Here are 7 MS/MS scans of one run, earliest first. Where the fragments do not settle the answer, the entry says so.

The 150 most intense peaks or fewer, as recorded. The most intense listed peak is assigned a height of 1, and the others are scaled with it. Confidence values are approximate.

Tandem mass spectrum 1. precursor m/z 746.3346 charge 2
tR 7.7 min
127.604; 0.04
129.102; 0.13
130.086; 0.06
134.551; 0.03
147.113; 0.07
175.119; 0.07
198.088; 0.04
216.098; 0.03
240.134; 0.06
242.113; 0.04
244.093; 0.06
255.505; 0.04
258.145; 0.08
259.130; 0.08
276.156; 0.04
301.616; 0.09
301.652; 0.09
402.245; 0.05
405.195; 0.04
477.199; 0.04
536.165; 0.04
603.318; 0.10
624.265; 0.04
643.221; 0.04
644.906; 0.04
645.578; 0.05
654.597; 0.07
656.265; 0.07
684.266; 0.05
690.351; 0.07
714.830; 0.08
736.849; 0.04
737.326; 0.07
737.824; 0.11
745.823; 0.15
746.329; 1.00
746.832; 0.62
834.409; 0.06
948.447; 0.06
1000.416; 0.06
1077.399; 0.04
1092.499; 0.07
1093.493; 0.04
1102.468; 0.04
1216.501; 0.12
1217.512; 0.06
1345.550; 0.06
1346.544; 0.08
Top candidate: no reliable match

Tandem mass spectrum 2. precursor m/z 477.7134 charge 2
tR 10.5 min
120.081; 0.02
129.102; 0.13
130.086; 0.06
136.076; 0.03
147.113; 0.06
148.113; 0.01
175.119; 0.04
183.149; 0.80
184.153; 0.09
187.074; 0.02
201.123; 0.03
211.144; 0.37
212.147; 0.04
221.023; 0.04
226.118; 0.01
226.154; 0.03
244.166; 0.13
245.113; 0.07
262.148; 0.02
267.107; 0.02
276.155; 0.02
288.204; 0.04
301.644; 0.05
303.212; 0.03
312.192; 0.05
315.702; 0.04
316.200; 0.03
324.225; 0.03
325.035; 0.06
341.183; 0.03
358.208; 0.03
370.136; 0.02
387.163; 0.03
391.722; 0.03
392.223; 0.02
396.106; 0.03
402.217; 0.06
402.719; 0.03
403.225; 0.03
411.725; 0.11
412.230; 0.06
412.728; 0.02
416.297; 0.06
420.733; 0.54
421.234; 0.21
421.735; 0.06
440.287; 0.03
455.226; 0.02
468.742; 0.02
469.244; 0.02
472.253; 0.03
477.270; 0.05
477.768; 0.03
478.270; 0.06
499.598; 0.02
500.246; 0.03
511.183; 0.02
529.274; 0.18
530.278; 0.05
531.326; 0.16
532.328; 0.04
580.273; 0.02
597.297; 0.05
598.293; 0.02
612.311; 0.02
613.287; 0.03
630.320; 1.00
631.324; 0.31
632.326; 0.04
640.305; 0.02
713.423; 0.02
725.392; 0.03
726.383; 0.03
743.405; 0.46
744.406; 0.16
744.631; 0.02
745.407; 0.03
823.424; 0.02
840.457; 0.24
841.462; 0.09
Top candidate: unknown

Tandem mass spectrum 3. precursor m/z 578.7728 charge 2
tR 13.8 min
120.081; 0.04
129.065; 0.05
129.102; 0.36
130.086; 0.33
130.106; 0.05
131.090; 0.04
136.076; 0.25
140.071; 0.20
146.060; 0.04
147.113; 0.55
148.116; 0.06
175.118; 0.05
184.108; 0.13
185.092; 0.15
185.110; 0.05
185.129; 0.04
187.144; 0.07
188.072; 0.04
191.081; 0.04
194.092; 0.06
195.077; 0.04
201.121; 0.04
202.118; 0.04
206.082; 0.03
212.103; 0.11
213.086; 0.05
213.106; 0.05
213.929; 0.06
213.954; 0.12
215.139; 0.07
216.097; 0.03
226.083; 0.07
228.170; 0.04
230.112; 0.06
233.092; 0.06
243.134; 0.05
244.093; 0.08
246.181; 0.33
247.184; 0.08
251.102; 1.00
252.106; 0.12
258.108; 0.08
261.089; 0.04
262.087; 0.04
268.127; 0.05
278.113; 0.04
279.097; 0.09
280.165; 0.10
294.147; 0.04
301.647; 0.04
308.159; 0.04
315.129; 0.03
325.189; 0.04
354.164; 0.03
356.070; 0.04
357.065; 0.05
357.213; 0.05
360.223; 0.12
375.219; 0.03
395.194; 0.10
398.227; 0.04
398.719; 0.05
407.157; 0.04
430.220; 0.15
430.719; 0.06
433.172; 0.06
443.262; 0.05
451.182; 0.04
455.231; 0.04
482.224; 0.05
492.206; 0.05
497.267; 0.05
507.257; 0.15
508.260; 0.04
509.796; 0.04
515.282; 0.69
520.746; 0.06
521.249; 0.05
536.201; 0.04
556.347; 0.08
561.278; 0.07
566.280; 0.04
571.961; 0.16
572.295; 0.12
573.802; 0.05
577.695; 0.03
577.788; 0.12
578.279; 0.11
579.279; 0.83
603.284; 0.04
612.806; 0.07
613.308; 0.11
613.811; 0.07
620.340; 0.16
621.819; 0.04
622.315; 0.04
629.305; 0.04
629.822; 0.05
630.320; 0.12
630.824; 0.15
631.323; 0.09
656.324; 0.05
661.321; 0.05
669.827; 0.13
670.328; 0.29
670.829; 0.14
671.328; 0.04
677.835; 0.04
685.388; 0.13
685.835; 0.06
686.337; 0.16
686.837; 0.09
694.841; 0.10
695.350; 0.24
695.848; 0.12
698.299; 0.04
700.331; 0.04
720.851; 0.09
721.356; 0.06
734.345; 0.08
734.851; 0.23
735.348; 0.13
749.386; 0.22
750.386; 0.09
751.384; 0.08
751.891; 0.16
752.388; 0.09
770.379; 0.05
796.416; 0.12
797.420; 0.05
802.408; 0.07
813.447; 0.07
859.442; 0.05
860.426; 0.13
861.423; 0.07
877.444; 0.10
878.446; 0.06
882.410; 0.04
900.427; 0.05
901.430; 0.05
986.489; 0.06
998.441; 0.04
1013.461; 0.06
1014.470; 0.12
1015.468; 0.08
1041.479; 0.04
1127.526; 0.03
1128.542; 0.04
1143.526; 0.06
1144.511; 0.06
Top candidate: no confident match
Seems to contain ions of: DYQELM[Oxidation]NVK, charge 2, m/z 578.27; its peaks: y1 147.113, y2 246.181, b2 279.097, y3 360.223, b3 407.157, y4 507.257, b4 536.201, y5 620.340, y6 749.386, y7 877.444

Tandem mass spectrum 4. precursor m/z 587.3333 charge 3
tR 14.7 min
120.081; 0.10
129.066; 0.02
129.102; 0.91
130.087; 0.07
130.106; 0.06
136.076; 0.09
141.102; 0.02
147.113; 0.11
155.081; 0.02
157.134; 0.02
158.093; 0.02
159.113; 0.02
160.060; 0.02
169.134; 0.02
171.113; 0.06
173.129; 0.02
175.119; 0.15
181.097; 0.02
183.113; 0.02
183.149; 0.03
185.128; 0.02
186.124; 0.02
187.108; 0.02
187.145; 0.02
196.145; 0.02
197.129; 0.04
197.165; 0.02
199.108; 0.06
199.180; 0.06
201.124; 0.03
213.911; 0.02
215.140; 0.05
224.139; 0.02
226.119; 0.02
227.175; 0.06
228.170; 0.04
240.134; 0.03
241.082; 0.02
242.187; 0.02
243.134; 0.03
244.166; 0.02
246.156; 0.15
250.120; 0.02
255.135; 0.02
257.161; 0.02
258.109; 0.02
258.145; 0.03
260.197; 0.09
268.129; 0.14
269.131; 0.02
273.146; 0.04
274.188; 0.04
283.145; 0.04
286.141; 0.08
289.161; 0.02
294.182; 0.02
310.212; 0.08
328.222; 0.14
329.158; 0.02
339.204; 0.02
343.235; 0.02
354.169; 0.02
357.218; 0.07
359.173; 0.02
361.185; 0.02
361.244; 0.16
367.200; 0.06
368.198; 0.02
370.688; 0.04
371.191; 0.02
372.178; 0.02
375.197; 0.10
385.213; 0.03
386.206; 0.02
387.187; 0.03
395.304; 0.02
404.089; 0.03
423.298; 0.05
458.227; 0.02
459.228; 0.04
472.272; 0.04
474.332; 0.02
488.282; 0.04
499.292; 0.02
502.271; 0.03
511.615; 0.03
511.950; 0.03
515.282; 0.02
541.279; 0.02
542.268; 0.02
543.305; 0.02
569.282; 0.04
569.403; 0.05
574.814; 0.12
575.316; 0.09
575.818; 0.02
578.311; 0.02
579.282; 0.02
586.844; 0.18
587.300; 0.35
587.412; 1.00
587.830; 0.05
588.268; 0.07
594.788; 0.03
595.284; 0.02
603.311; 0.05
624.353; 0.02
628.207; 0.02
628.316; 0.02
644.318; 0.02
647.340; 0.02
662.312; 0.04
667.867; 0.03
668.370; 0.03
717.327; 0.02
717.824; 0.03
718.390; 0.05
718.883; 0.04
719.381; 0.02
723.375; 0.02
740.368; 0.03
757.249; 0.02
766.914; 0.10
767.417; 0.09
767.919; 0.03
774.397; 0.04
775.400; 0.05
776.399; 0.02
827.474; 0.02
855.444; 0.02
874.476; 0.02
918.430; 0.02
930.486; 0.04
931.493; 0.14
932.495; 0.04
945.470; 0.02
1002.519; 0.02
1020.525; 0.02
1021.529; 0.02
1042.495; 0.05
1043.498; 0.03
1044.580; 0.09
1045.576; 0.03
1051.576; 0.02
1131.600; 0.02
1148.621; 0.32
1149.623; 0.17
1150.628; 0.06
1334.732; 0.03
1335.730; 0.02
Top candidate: none found

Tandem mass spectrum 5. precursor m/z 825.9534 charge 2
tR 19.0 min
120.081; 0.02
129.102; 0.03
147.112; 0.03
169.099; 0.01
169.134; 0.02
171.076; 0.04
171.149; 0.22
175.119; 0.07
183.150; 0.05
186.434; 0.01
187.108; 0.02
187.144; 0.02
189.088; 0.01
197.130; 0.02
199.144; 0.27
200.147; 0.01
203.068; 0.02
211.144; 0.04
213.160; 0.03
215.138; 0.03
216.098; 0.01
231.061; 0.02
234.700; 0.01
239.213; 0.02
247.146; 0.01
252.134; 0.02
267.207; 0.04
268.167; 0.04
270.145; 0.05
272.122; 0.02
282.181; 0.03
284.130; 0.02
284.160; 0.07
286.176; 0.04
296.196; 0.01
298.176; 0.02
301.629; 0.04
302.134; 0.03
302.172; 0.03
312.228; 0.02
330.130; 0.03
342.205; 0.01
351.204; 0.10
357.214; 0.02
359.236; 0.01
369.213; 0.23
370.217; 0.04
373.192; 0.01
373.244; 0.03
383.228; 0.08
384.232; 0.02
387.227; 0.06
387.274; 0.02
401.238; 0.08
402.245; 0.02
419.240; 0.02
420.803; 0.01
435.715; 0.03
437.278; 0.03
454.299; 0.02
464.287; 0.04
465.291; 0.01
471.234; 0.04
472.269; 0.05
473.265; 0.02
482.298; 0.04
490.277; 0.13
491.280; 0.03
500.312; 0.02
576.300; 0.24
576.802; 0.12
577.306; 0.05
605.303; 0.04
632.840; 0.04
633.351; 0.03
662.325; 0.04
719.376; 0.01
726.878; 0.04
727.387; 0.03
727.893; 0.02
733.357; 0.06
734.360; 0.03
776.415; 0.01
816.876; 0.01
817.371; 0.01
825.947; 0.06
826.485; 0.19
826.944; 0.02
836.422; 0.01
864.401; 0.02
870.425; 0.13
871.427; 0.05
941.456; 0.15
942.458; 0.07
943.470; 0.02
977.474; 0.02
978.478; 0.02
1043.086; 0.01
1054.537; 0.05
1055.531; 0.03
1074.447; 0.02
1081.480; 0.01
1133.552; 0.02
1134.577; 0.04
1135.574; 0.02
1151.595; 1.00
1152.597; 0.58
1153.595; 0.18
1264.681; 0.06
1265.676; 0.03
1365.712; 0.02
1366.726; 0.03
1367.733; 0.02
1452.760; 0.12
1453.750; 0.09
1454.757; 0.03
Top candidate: not identified

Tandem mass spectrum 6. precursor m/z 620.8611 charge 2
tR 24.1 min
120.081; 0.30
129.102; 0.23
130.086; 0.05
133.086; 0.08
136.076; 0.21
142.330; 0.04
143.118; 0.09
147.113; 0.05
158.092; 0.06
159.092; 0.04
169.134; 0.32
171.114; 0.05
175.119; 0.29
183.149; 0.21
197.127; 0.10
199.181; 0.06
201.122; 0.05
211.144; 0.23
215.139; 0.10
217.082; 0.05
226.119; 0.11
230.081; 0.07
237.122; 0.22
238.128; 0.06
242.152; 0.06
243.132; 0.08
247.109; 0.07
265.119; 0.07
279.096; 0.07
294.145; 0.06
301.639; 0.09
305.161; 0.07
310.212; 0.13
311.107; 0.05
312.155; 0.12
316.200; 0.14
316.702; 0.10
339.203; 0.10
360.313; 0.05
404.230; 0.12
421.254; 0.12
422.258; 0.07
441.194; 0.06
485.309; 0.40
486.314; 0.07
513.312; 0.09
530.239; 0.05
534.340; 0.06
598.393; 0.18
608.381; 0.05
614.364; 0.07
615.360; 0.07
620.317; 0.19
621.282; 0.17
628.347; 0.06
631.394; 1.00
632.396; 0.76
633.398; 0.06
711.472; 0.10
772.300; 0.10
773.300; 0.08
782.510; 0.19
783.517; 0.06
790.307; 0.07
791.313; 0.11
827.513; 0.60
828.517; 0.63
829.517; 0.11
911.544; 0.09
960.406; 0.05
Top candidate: ESLEAILPQLK
Confidence: high, 98%
Could also be: none
Peak assignments:
| m/z | ion |
|---|---|
| 485.309 | y4 |
| 129.102 | y1-H2O |
| 782.510 | y7 |
| 598.393 | y5 |
| 312.155 | b3-H2O |
| 711.472 | y6 |
| 911.544 | y8 |
| 486.314 | y4 13C |
| 783.517 | y7 13C |
| 441.194 | b4-H2O |
| 130.086 | y1-NH3 |
| 217.082 | b2 |
| 147.113 | y1 |
| 530.239 | b5 |

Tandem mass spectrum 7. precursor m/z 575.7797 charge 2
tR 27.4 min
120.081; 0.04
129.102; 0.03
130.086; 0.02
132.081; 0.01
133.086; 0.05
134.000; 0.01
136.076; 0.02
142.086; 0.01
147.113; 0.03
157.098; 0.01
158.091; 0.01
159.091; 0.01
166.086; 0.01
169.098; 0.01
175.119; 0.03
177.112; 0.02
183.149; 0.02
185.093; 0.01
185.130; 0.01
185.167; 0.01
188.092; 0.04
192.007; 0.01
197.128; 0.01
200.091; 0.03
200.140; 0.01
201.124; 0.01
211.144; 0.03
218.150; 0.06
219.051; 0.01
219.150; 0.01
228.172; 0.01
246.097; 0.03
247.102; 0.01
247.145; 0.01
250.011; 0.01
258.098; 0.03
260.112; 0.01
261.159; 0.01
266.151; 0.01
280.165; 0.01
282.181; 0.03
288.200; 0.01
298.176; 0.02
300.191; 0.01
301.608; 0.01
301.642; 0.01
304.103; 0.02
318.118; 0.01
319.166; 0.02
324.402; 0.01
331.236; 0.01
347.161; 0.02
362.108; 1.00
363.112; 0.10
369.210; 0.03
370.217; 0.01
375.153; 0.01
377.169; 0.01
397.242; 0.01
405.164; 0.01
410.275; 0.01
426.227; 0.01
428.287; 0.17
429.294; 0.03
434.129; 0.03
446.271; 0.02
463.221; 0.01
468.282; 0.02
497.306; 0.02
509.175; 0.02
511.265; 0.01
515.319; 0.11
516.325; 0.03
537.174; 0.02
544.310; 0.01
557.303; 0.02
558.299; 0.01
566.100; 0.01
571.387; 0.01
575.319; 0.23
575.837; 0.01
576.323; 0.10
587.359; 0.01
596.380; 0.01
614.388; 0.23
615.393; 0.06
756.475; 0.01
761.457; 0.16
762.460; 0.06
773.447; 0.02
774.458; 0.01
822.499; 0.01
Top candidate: not identified

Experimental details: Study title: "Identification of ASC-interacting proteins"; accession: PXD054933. Sampled organism(s): Mus musculus. Sample conditions: material: bone marrow-derived macrophages; genotype: Asc knockout; treatment: LPS plus ATP; dose: LPS 500 ng/mL, ATP 5 mM; extract: anti-ASC immunoprecipitation. The proteins were cleaved with trypsin. Mass spectrometer Q Exactive HF, fragmentation HCD.